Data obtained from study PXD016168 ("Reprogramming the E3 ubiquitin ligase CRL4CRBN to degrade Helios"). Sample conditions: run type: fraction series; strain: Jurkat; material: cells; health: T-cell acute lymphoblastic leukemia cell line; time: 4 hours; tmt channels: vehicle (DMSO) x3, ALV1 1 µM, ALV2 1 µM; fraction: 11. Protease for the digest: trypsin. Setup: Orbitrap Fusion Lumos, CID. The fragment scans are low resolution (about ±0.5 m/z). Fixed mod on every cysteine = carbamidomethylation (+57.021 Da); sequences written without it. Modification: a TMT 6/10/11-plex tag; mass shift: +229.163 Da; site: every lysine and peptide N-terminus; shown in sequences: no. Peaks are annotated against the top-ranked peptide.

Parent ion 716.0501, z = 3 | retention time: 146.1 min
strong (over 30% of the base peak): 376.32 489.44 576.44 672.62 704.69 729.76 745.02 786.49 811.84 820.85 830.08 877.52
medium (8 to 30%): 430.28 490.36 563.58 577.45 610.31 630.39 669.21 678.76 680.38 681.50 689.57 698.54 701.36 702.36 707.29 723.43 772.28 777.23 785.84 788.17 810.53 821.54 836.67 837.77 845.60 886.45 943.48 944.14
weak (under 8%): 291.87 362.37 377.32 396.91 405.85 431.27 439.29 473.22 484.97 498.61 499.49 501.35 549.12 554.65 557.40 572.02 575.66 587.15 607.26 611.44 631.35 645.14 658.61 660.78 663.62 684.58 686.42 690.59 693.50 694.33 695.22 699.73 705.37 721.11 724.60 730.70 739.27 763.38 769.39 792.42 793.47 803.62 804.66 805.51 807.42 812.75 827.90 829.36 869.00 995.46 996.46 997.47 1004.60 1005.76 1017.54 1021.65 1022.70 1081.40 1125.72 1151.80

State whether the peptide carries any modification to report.
Yes, this peptide carries dioxidation on W8.

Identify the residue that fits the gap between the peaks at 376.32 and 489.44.
Observed difference: 113.12. Matching residue: leucine or isoleucine (L/I). Residue mass: 113.08.

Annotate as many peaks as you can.
y1 at 376.32 | y1 iso1 at 377.32 | b2 at 473.22 | y2 at 489.44 | y2 iso1 at 490.36 | b7++ at 563.58 | y3 at 576.44 | y3 iso1 at 577.45 | b3 at 610.31 | b3 iso1 at 611.44 | y8++ at 669.21 | b8++ at 672.62 | y4 at 689.57 | y4 iso1 at 690.59 | b4 at 723.43 | b4 iso1 at 724.60 | b9++ at 729.76 | b10++ at 785.84 | y5 at 803.62 | b5 at 810.53 | y6 at 1021.65 | y6 iso1 at 1022.70 | b7 at 1125.72

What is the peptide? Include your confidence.
QDHLSWEW[+31.9898]NLSIK
Match confidence: 90%

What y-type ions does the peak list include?
y1, y2, y3, y4, y5, y6 and y8.

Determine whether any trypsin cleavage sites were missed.
Missed cleavages: none.